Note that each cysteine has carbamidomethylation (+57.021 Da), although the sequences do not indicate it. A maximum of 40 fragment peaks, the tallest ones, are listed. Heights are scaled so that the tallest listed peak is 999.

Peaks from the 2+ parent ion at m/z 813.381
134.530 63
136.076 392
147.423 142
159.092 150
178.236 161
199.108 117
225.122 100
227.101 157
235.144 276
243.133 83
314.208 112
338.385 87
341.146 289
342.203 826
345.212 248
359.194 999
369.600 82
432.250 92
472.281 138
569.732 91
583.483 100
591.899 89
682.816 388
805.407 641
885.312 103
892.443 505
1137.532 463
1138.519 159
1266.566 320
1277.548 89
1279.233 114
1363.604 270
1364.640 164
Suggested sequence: YVPENMSPFESPTK
Confidence: secure
Other contenders: none close
Formula: C73H108N16O24S
Matched intensity: 47%
Bonds covered: 7 of 13
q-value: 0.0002
Protein: Uncharacterized protein LOC113492127 isoform X1 (LOC113492127, A0A7E5VAF0)
Taxon: Trichoplusia ni
Order not shown by the fragments: Y1-V2, N5-M6, P8-E10, P12-K14
Matched peaks:
ion	m/z
immonium Y	136.076
internal PT	199.108
internal PE	227.101
a2	235.144
internal PEN	341.146
y3	345.212
y4	432.250
y7	805.407
y8	892.443
y10	1137.532
y11	1266.566
y12	1363.604

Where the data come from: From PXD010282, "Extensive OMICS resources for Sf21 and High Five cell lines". The study's record names Spodoptera frugiperda and Trichoplusia ni. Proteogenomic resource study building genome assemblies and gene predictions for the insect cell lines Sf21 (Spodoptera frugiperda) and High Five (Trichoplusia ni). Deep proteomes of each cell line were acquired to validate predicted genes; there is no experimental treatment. Sample conditions: strain: High Five; material: cells; extract: tryptic peptides, high pH reversed-phase prefractionated; method: MaxQuant Andromeda peak list, HCD FTMS. Protease: trypsin. The peak lists were processed by MaxQuant, which moves fragments of known charge to their 1+ m/z.